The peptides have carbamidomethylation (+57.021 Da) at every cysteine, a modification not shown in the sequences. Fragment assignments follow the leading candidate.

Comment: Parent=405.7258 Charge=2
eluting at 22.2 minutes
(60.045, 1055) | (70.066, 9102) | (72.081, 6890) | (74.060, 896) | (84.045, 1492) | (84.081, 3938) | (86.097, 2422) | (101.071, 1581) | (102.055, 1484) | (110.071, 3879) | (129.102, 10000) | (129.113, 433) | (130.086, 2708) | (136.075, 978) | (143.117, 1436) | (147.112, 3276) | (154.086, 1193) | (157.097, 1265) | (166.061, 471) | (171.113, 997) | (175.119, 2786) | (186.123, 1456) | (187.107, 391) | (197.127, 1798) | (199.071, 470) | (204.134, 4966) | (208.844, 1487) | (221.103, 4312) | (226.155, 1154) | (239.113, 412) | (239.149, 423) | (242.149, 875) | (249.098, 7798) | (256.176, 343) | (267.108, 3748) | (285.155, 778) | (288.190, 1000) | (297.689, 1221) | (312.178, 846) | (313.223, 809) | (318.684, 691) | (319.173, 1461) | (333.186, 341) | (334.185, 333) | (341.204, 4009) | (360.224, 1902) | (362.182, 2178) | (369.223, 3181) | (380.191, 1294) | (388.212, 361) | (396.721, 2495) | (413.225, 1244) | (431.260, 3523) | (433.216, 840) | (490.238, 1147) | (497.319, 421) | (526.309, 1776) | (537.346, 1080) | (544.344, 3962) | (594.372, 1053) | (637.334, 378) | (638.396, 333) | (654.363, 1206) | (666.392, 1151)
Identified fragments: 129.102 -> y1-H2O | 249.098 -> b2-H2O | 72.081 -> imm(V) | 204.134 -> y2 | 341.204 -> y7 2+ | 544.344 -> y6 | 84.081 -> imm(K-NH3) | 110.071 -> imm(H) | 267.108 -> b2 | 431.260 -> y5 | 147.112 -> y1 | 130.086 -> y1-NH3 | 396.721 -> p-H2O 2+ | 86.097 -> imm(L/I) | 362.182 -> b3-H2O | 360.224 -> y4 | 84.045 -> imm(E-H2O) | 102.055 -> a1 | 186.123 -> y2-H2O | 380.191 -> b3 | 157.097 -> int. GV | 490.238 -> b5-H2O | 242.149 -> int. LAG | 433.216 -> b4-H2O | 285.155 -> int. AGVG | 239.113 -> a2 | 187.107 -> y2-NH3
Top candidate: EHLAGVGK, probability 0.99
Monoisotopic mass: 809.4396 Da
Error: -3.1 ppm
Intensity explained: 61%
Cleavages seen: 6 of 7
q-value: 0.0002
Protein: PPE family domain-containing protein (RAM_26675, A0A9R0P005)
Location: 174-181
Protein's organism: Amycolatopsis mediterranei

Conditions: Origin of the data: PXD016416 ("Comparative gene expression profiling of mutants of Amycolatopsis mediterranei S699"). The specimen is from Amycolatopsis mediterranei S699. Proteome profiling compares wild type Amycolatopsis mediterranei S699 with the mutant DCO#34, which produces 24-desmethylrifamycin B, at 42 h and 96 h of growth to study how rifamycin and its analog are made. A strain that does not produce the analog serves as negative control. Experimental condition: material: cells. Proteins were proteolysed with trypsin. Acquired on Q Exactive.